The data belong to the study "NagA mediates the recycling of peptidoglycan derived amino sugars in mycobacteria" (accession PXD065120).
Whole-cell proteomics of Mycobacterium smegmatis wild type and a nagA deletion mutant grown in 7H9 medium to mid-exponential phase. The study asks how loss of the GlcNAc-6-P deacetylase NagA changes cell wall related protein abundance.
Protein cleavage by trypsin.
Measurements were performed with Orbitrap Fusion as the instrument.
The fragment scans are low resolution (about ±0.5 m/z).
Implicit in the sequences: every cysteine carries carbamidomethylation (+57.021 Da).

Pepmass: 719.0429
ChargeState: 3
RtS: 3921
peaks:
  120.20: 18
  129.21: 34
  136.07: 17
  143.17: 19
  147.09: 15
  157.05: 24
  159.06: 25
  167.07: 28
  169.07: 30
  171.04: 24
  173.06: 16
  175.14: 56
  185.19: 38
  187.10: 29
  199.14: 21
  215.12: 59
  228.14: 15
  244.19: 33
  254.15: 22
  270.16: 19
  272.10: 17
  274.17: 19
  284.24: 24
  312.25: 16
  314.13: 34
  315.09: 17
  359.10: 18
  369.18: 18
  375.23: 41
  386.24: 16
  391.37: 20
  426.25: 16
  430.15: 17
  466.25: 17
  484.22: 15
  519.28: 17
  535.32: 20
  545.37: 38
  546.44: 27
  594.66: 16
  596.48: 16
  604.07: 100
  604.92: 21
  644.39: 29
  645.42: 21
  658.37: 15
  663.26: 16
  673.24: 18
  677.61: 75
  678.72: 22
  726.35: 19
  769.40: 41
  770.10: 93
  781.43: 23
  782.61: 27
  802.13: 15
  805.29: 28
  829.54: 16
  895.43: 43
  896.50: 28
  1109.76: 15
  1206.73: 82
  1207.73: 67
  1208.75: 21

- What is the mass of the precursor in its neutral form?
  Using (m/z − 1.00728) × 3, the mass is 2154.107 Da.

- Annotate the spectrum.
  175.14 → y1 +R
375.23 → y3 +TV
545.37 → y5 +AV
644.39 → y6 +V
781.43 → y7 +H
391.37 → y7^2+
895.43 → y8 +N
1109.76 → y10 +TL
1206.73 → y11 +P
604.07 → y11^2+
677.61 → y12^2+ +F
769.40 → y14^2+ +PS
805.29 → y15^2+ +A
215.12 → b2 +VD
284.24 → b3-H2O
466.25 → b10-H2O^2+
187.10 → a2
519.28 → a6
274.17 → y2 or a3
120.20 → immonium F
896.50 → y8 iso1
1207.73 → y11 iso1

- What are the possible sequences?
  VDSSSAAPSFPTLNHVAVTVR
Estimated confidence: secure

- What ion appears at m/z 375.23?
  Peak m/z 375.23 -> y3: the last 3 residues (TVR), charge 1+.

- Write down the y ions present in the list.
  y1, y3, y5, y6, y7, y8, y10, y11, y12, y14 and y15.

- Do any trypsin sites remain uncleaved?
  None were missed.